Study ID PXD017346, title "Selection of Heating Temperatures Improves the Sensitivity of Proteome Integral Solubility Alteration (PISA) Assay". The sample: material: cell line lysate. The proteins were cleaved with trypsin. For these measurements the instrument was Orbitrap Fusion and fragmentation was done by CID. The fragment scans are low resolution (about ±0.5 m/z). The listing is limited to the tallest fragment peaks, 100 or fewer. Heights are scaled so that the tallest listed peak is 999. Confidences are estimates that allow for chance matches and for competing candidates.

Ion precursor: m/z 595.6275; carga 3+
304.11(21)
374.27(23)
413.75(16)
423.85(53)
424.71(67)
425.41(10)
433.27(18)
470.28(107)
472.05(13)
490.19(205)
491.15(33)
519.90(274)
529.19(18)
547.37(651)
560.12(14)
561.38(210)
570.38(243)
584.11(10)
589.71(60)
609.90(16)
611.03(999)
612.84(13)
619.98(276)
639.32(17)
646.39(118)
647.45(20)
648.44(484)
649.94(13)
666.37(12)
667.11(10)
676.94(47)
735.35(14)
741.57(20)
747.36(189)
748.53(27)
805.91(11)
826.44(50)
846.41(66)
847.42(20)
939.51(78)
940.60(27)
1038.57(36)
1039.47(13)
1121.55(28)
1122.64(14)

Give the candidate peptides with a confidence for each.
[+229.1629]-GYSEC[+57.0215]IVTVGGEER (prob. 0.99)

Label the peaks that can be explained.
304.11 -> y2 | 374.27 -> y7++ | 423.85 -> y8++ | 470.28 -> b6++ | 490.19 -> y4 | 491.15 -> y4 iso1 | 519.90 -> b7++ | 547.37 -> y5 | 561.38 -> b8-H2O++ | 570.38 -> b8++ | 589.71 -> prec-H2O+++ | 611.03 -> b9-H2O++ | 619.98 -> b9++ | 646.39 -> y6 | 647.45 -> y6 iso1 | 648.44 -> b10++ | 676.94 -> b11++ | 747.36 -> y7 | 748.53 -> y7 iso1 | 826.44 -> b5 | 846.41 -> y8 | 847.42 -> y8 iso1 | 939.51 -> b6 | 940.60 -> b6 iso1 | 1038.57 -> b7 | 1039.47 -> b7 iso1 | 1121.55 -> b8-H2O | 1122.64 -> b8-H2O iso1

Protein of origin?
Gigaxonin (GAN, Q9H2C0), residues 270 to 283.

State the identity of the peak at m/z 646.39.
That's y6 at m/z 646.39, in other words the last 6 residues (VGGEER), charge 1+.

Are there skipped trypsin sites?
The peptide contains none.

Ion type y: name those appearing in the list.
y2, y4, y5, y6, y7 and y8.